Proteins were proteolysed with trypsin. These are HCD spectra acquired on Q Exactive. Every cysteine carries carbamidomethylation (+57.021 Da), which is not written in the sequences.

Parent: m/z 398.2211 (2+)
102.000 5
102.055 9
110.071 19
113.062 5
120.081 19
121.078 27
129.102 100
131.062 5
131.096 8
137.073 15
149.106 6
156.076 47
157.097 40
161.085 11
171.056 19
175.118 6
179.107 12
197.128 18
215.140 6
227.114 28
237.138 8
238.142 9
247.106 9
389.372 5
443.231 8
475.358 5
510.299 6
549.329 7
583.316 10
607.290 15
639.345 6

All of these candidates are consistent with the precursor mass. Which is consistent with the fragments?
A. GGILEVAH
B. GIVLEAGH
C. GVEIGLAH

C: GVEIGLAH. Matched b and y ions per candidate: 2 for A, 1 for B and 5 for C.

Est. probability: 0.98
Marked peaks:
mz,ion
102.055,immonium E
110.071,immonium H
129.102,a2
156.076,y1
157.097,b2
227.114,y2
510.299,y5
639.345,y6